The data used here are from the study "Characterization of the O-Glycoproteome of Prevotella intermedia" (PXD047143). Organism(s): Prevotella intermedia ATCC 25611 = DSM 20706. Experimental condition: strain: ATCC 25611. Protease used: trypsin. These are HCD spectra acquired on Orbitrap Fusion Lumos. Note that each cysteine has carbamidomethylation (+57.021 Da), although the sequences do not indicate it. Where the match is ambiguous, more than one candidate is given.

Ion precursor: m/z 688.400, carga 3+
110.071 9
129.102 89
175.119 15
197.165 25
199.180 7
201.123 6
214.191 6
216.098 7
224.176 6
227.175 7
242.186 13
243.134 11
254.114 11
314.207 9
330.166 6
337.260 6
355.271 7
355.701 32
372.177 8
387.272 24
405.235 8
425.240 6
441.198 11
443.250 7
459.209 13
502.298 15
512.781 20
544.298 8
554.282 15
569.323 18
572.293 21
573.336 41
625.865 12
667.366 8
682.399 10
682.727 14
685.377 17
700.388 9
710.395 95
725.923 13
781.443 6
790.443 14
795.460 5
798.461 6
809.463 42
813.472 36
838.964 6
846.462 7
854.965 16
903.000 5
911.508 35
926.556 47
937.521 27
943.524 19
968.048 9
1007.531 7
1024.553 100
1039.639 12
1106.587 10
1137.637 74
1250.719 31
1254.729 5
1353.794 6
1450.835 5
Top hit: KILEESLIISQVHADLVR (prob. 99%)
PTMs: none | Elemental formula: C92H159N25O28 | Calculated mass: 2062.1786 Da | Share of listed intensity explained: 78% | Neutral mass: 2062.178 Da
What each peak is: 175.12 (y1) | 387.27 (y3) | 502.30 (y4) | 573.34 (y5) | 710.40 (y6) | 355.70 (y6^2) | 809.46 (y7) | 405.24 (y7^2) | 937.52 (y8) | 1024.55 (y9) | 512.78 (y9^2) | 1137.64 (y10) | 569.32 (y10^2) | 1250.72 (y11) | 625.87 (y11^2) | 1450.84 (y13) | 725.92 (y13^2) | 790.44 (y14^2) | 854.97 (y15^2) | 911.51 (y16^2) | 968.05 (y17^2) | 242.19 (b2) | 355.27 (b3) | 700.39 (b6) | 813.47 (b7) | 926.56 (b8) | 1039.64 (b9) | 1254.73 (b11) | 1353.79 (b12) | 838.96 (b15^2) | 1007.53 (y9-NH3) | 903.00 (y16-NH3^2) | 224.18 (b2-H2O) | 337.26 (b3-H2O) | 795.46 (b7-H2O) | 214.19 (a2) | 682.73 (p-NH3^3) | 199.18 (internal IL-CO) | 201.12 (internal SL) | 216.10 (internal SQ) | 227.18 (internal IL) | 243.13 (internal LE) | 314.21 (internal SLI) | 330.17 (internal ESL) | 372.18 (internal LEE) | 443.25 (internal ESLI) | 459.21 (internal LEES) | 110.07 (Imm-H)